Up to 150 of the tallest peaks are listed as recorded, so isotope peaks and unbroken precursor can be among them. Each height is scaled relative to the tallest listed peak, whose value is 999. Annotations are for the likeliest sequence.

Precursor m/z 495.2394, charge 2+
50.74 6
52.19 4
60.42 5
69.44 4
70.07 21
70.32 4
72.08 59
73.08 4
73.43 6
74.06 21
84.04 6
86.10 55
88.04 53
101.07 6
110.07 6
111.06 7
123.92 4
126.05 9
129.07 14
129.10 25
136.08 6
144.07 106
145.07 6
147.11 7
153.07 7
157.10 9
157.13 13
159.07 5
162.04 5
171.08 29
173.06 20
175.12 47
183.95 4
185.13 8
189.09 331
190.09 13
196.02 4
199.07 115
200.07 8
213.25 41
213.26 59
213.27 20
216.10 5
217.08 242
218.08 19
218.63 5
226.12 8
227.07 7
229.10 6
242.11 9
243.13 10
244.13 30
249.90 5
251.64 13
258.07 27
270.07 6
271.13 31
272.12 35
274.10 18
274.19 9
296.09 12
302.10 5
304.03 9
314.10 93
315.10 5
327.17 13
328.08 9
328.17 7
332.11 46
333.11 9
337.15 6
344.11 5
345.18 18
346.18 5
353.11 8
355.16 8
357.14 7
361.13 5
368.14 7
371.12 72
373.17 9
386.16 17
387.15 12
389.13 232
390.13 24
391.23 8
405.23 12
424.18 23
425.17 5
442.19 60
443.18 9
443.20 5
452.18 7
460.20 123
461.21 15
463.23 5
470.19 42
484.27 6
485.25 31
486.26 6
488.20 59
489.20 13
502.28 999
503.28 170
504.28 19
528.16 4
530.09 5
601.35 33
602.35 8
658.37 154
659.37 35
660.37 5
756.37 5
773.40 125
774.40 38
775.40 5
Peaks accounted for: 175.12 [y1 +R], 274.19 [y2 +V], 405.23 [y3 +M], 502.28 [y4 +P], 251.64 [y4(2+)], 601.35 [y5 +V], 658.37 [y6 +G], 773.40 [y7 +D], 217.08 [b2 +DT], 332.11 [b3 +D], 389.13 [b4 +G], 488.20 [b5 +V], 484.27 [y4-H2O], 485.25 [y4-NH3], 756.37 [y7-NH3], 199.07 [b2-H2O], 314.10 [b3-H2O], 371.12 [b4-H2O], 470.19 [b5-H2O], 88.04 [a1], 189.09 [a2], 361.13 [a4], 460.20 [a5], 129.10 [int(GV-CO)], 157.10 [int(GV)], 173.06 [int(DG)], 229.10 [int(PM)], 272.12 [int(DGV)], 274.10 [int(TDG)], 328.17 [int(VPM)], 373.17 [int(TDGV)], 70.07 [imm(P)], 72.08 [imm(V)], 74.06 [imm(T)], 73.08 [imm(V) iso1], 190.09 [a2 iso1], 200.07 [b2-H2O iso1], 218.08 [b2 iso1], 315.10 [b3-H2O iso1], 333.11 [b3 iso1], 390.13 [b4 iso1], 461.21 [a5 iso1], 486.26 [y4-NH3 iso1], 489.20 [b5 iso1], 503.28 [y4 iso1], 602.35 [y5 iso1], 659.37 [y6 iso1], 660.37 [y6 iso2], 774.40 [y7 iso1], 775.40 [y7 iso2]
Proposed peptides:
1. DTDGVPMVR - 0.99
PTMs: none
Elemental formula: C40H68N12O15S
Calculated mass: 988.4648 Da
Precursor error: -0.5 ppm
Share of listed intensity explained: 79%
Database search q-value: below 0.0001
Protein's organism: Cryptococcus neoformans
Order not shown by the fragments: D1-T2

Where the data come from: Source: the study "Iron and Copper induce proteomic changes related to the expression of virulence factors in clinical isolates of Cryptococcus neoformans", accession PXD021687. Sampled organism(s): Cryptococcus neoformans VNI. Proteolytic enzyme: trypsin. MS used: Q Exactive HF.